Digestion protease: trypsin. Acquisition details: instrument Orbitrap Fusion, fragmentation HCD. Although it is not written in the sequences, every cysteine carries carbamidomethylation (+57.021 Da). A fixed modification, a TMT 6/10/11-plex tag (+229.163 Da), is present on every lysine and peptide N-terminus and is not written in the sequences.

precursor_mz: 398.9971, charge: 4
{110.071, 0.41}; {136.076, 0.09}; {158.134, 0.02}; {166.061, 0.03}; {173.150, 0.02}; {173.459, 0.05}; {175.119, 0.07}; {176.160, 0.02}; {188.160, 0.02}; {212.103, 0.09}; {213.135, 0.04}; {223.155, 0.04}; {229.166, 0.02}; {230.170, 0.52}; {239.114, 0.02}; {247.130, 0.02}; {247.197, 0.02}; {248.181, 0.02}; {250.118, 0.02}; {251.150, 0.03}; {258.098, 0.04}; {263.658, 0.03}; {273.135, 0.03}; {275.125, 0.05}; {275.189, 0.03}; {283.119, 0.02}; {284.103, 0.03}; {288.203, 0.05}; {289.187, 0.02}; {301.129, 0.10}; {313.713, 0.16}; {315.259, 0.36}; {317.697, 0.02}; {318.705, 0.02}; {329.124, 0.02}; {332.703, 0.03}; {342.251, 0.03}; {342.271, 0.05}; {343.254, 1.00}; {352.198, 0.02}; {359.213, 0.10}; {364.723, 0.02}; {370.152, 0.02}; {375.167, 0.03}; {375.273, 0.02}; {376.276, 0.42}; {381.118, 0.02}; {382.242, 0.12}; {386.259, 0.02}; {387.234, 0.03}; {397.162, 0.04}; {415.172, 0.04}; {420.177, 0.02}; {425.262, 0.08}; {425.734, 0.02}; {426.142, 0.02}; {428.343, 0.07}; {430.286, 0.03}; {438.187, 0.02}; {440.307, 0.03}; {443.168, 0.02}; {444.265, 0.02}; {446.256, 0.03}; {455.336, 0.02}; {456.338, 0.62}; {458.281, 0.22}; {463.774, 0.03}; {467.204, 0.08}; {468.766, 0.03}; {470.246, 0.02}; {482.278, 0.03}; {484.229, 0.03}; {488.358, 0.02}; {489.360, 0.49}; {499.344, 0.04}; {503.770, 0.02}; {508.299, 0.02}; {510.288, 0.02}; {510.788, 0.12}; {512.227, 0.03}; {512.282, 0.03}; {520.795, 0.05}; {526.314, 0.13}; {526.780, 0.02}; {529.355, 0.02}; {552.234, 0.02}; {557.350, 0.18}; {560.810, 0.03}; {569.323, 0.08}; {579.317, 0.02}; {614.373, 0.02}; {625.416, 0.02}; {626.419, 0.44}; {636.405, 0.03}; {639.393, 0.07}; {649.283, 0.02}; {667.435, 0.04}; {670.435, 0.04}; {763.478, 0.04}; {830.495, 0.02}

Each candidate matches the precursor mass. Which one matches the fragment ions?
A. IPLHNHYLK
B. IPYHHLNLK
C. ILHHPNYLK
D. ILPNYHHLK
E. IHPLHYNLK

The peptide is ILPNYHHLK (D).

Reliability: 99%
Ions assigned: imm. H 110.071 | imm. Y 136.076 | int PN 212.103 | int HL-CO 223.155 | cleaved tag 230.170 | int HH-CO 247.130 | int HL 251.150 | int YH-CO 273.135 | int HH 275.125 | int YH 301.129 | y3++ 313.713 | a1+ 315.259 | b1+ 343.254 | int PNY 375.167 | y1+ 376.276 | y4++ 382.242 | int NYH 415.172 | a2+ 428.343 | int YHH 438.187 | b2+ 456.338 | y5++ 463.774 | y2+ 489.360 | int PNYH 512.227 | y6-NH3++ 512.282 | y6++ 520.795 | int NYHH 552.234 | y7-NH3++ 560.810 | y7++ 569.323 | y3+ 626.419 | int PNYHH 649.283 | b4+ 667.435 | y4+ 763.478 | b5+ 830.495